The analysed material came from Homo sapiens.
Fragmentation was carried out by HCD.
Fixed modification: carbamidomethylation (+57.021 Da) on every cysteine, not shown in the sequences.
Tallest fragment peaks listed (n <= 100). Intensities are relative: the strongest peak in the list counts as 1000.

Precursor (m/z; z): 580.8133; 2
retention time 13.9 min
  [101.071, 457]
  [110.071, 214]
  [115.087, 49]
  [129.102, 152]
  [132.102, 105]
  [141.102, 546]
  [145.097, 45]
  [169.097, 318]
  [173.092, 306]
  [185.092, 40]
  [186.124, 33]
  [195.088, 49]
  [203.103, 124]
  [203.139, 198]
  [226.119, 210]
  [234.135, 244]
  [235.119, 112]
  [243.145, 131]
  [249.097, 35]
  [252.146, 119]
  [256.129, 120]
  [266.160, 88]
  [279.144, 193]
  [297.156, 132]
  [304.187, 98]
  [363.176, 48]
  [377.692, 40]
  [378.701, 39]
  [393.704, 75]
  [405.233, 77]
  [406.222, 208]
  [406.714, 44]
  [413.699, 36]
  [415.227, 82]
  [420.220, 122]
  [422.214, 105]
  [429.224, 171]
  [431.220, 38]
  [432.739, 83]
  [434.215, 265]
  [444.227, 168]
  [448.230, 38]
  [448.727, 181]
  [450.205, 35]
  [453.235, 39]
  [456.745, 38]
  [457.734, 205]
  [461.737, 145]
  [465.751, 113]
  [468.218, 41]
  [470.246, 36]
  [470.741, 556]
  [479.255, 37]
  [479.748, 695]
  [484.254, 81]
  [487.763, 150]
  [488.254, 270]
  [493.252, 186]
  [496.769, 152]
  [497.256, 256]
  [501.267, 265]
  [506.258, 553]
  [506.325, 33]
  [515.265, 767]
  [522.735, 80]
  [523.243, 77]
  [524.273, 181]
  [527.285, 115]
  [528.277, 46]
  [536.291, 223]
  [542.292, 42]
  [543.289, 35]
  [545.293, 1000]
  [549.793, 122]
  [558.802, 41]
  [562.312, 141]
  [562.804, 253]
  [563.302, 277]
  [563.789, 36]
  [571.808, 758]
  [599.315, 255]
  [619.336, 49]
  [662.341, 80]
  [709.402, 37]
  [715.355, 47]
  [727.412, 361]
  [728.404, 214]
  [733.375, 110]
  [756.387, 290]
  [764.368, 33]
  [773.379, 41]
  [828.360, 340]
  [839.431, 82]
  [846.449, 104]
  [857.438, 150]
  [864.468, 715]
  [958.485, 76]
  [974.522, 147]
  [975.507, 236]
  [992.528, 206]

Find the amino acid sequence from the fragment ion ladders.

Precursor neutral mass is 1159.612 Da (m/z 580.8133, charge state 2+).

For the y series, read from the C-terminus and start from water plus a proton (19.018):
y1 132.102: +113.084 = L/I
y2 203.139: +71.037 = A
y3 304.187: +101.048 = T
y4 405.233: +101.046 = T
y5 542.292: +137.059 = H
y6 599.315: +57.023 = G
y7 727.412: +128.097 = K
y8 864.468: +137.056 = H
y9 992.528: +128.060 = Q
Last y ion to whole peptide (MH+): 168.09 = a gap that could be A + P

b ions, from the N-terminus, starting at a proton (1.007):
b2 169.097: +168.090 = a gap that could be A + P
b3 297.156: +128.059 = Q
b4 434.215: +137.059 = H
b5 562.312: +128.097 = K
b6 619.336: +57.024 = G
b7 756.387: +137.051 = H
b8 857.438: +101.051 = T
b9 958.485: +101.047 = T
From the last b ion to the whole peptide (MH+ - H2O): 184.12 = a gap that could be A + L/I

The steps fix [168.090 Da]QHKGHTTAL, where a mass stands for residues that they leave open. Mass does not tell L from I, so L stands for either.

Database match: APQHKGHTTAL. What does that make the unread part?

AP accounts for the 168.090 gap (calc. 168.090).
The whole peptide comes to 1159.610 Da, against 1159.612 measured.

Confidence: firm
Fragment annotation: 101.071 -> imm(Q), 110.071 -> imm(H), 132.102 -> y1, 141.102 -> a2, 145.097 -> internal TA-CO, 169.097 -> b2, 173.092 -> internal TA, 185.092 -> internal TT-H2O, 186.124 -> internal KG, 195.088 -> internal GH, 203.103 -> internal TT, 203.139 -> y2, 226.119 -> internal PQ, 266.160 -> internal HK, 279.144 -> b3-H2O, 297.156 -> b3, 304.187 -> y3, 363.176 -> internal PQH, 378.701 -> b7²⁺, 405.233 -> y4, 406.222 -> a4, 420.220 -> b8-H2O²⁺, 429.224 -> b8²⁺, 432.739 -> y8²⁺, 434.215 -> b4, 470.741 -> b9-H2O²⁺, 479.748 -> b9²⁺, 487.763 -> y9-H2O²⁺, 488.254 -> y9-NH3²⁺, 496.769 -> y9²⁺, 506.258 -> b10-H2O²⁺, 515.265 -> b10²⁺, 536.291 -> y10-H2O²⁺, 542.292 -> y5, 545.293 -> y10²⁺, 562.312 -> b5, 571.808 -> precursor-H2O²⁺, 599.315 -> y6, 619.336 -> b6, 709.402 -> y7-H2O, 727.412 -> y7, 756.387 -> b7, 839.431 -> b8-H2O, 846.449 -> y8-H2O, 857.438 -> b8, 864.468 -> y8, 958.485 -> b9, 974.522 -> y9-H2O, 975.507 -> y9-NH3, 992.528 -> y9